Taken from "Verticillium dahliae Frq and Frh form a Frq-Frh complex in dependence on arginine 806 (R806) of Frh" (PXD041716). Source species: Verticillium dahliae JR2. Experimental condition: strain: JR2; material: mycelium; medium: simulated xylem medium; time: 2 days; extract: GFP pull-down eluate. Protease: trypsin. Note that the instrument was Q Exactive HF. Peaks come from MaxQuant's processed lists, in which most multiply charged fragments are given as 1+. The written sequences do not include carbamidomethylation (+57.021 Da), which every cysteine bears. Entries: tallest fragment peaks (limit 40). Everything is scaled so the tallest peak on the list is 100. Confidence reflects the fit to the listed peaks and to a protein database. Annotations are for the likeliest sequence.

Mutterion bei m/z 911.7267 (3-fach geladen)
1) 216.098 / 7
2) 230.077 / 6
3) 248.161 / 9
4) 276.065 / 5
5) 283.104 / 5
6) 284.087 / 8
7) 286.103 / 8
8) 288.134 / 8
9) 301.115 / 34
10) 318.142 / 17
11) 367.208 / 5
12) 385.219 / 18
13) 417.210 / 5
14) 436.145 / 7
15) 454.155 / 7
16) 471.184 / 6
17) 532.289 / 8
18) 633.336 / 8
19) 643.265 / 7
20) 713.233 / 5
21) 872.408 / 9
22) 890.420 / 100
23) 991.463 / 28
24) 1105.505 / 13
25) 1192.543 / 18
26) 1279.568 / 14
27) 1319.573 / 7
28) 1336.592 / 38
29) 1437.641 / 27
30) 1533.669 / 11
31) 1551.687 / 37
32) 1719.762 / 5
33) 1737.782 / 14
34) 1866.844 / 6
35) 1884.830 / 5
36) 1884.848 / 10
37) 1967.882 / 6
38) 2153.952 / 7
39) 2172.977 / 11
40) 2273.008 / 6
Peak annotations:
- 216.098: NT internal
- 230.077: ND internal
- 248.161: y(2)
- 276.065: DC internal
- 283.104: b(3)-H2O
- 284.087: b(3)-NH3
- 288.134: TW internal
- 301.115: b(3)
- 367.208: y(3)-H2O
- 385.219: y(3)
- 532.289: y(4)
- 633.336: y(5)
- 643.265: PCTFH internal
- 872.408: y(7)-H2O
- 890.420: y(7)
- 991.463: y(8)
- 1105.505: y(9)
- 1192.543: y(10)
- 1279.568: y(11)
- 1319.573: y(12)-NH3
- 1336.592: y(12)
- 1437.641: y(13)
- 1533.669: y(14)-H2O
- 1551.687: y(14)
- 1719.762: y(16)-H2O
- 1737.782: y(16)
- 1866.844: y(17)-H2O
- 1884.848: y(17)
- 1967.882: y(18)-H2O
- 2153.952: y(19)-H2O
- 2273.008: y(20)
Putative peptide: ANDCTWTFSVNTGSSNTPCTFHTK
Reliability: confident
Mods: only the fixed ones
Chemical formula: C115H169N33O41S2
Calculated monoisotopic mass: 2732.1595 Da
Matched intensity: 87%
Bond coverage: 16 of 23
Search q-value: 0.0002
Source protein: Small secreted protein (BJF96_g6691, A0A2J8D9Z8)
Taxon: Verticillium dahliae
Observed mass: 2732.158 Da